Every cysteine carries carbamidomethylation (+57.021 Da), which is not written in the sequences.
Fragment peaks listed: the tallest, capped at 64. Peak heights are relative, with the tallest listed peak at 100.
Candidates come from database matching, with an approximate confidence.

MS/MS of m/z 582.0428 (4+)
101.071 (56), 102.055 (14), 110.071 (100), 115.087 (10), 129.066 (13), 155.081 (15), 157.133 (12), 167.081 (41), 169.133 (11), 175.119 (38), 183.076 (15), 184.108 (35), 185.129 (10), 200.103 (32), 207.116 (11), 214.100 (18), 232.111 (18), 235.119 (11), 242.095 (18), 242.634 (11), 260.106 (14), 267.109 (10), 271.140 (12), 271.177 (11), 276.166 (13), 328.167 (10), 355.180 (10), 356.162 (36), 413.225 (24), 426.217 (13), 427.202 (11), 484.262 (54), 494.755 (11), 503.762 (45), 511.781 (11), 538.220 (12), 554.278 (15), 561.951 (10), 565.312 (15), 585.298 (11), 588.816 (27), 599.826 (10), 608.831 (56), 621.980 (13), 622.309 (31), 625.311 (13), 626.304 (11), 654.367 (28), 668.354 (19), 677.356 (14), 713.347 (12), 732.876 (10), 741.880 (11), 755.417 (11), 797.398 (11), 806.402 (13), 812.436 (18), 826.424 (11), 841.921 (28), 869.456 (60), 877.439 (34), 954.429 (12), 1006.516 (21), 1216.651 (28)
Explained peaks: 101.071: a1; 102.055: imm E; 110.071: imm H; 157.133: internal-LA-CO; 175.119: y1; 185.129: internal-LA; 200.103: internal-AQ; 207.116: y3++; 232.111: a2; 235.119: internal-HP; 242.095: b2-H2O; 242.634: y4++; 260.106: b2; 267.109: internal-EH; 271.140: internal-AQA; 276.166: y2; 355.180: b3-H2O; 356.162: b3-NH3; 413.225: y3; 426.217: b4-H2O; 427.202: b4-NH3; 484.262: y4; 494.755: y10-H2O++; 503.762: y10++; 554.278: b5-H2O; 585.298: y17+++; 599.826: y12-H2O++; 608.831: y12++; 625.311: b6-H2O; 654.367: y6; 668.354: y13-H2O++; 677.356: y13++; 732.876: y14-H2O++; 741.880: y14++; 755.417: y7; 797.398: y15-H2O++; 806.402: y15++; 812.436: y8; 841.921: y16++; 869.456: y9; 877.439: y17++; 954.429: b9-H2O; 1006.516: y10; 1216.651: y12
Plausible peptides:
- QMLAQAAEEHPLHGGTGIAHTR [99%]
Modifications: none | Formula: C98H157N33O31S | Theoretical neutral mass: 2324.1444 Da | Error: -1.0 ppm | Matched intensity: 75% | Bond coverage: 16 of 21 | Neutral mass: 2324.142 Da | Residues the ladder does not order: Q1-M2, L3-Q5, P11-L12, G17-I18

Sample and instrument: Proteins were digested with trypsin. Instrument: Q Exactive HF (fragmentation by HCD).